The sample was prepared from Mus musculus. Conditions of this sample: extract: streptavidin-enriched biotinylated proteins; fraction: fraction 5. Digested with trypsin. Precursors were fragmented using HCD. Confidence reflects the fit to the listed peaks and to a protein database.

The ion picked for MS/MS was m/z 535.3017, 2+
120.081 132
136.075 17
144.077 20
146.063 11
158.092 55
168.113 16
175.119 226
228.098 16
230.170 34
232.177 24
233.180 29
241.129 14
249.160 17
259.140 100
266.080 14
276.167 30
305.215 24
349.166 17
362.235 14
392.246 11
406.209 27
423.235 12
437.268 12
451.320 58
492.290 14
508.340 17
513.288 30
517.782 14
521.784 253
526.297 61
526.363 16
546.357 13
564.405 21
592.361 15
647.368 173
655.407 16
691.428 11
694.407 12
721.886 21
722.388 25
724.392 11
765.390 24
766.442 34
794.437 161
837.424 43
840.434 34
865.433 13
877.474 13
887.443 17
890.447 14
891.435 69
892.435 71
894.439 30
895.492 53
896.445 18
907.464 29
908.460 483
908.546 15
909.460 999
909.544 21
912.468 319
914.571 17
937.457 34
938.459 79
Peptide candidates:
- (tmtpro)-GGDLFTR [0.85]
Molecular formula: C41[13C]7H77N11[15N]2O14
Error: -0.0 ppm
Bond coverage: 4 of 6
Neutral mass: 1068.589 Da
Stretches of unproven order: G2-L4
Ions assigned:
120.081  Imm-F
158.092  y1-NH3
175.119  y1
259.140  y2-NH3
276.167  y2
305.215  whole tag
362.235  b1
406.209  y3-NH3
423.235  y3
526.297  precursor-H2O++
647.368  b4
766.442  a5
794.437  b5
877.474  b6-H2O
895.492  b6